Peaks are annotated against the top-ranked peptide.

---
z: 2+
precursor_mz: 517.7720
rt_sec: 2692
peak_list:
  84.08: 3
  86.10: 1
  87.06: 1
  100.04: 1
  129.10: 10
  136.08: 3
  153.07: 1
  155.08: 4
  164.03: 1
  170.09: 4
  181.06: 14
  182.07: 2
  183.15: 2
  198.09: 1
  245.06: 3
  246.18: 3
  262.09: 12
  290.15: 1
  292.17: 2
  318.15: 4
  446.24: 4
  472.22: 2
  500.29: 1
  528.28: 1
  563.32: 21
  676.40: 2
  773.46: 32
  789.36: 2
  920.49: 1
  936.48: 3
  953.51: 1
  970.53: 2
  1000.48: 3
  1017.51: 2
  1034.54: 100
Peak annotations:
* 1034.54 = prec
* 773.46 = y7
* 563.32 = y5
* 262.09 = b2
* 318.15 = PGY internal
* 446.24 = PGYK internal
* 246.18 = y2
* 84.08 = immonium K-NH3
* 245.06 = b2-NH3
* 136.08 = immonium Y
* 789.36 = b7
* 676.40 = y6
* 472.22 = b4
* 528.28 = PLPGY internal
* 198.09 = b2-CH4SO
* 920.49 = y8
* 86.10 = immonium L/I
* 87.06 = a1
Potential peptides:
  NM[+15.9949]PLPGYKV: 99%
Modifications: oxidation on M2
Molecular formula: C47H75N11O13S
Monoisotopic mass: 1033.5267 Da
Matched intensity: 79%
Bond coverage: 5 of 8
Observed mass: 1033.529 Da
Order taken from the database: P5-Y7, K8-V9

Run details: The sample originates from Homo sapiens. Conditions of this sample: run type: fraction series; strain: SK-N-MC expressing HLA-A*02:01; material: cells; health: Ewing sarcoma; treatment: untreated; extract: HLA class I peptides (bb7.2 immunoprecipitation); fraction: 9. Protease: none. Acquisition instrument: Orbitrap Fusion.